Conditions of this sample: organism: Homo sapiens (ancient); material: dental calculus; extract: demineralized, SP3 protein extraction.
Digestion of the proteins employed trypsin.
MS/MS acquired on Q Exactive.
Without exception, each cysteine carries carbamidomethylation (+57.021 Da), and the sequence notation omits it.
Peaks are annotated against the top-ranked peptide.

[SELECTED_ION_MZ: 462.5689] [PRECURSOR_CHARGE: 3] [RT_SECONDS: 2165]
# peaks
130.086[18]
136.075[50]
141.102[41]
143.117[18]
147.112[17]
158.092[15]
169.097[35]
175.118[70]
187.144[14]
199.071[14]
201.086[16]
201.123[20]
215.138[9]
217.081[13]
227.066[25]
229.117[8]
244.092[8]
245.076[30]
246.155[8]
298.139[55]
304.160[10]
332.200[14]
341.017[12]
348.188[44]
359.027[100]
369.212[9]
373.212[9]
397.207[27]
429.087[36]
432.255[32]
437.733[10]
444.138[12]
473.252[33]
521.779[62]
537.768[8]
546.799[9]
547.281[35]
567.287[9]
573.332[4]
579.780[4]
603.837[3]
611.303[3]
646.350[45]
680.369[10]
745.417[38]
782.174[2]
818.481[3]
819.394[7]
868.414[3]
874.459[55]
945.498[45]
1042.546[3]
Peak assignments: 175.118 y1 +R, 304.160 y2 +E, 432.255 y3 +K, 547.281 y4 +D, 646.350 y5 +V, 745.417 y6 +V, 373.212 y6^2+, 874.459 y7 +E, 437.733 y7^2+, 945.498 y8 +A, 473.252 y8^2+, 1042.546 y9 +P, 521.779 y9^2+, 348.188 y9^3+, 245.076 b2 +ED, 158.092 y1-17, 227.066 b2-18, 217.081 a2, 141.102 PA-28 internal, 169.097 PA internal, 201.086 AE internal, 201.123 EV-28 internal, 229.117 EV internal, 298.139 PAE internal, 397.207 VPAE internal, 611.303 PAEVVD internal
Leading candidate: EDVPAEVVDKER
Assignment confidence: 99%
Mods: none | Calculated monoisotopic mass: 1384.6834 Da | Precursor mass error: +1.0 ppm | Order not shown by the fragments: E1-D2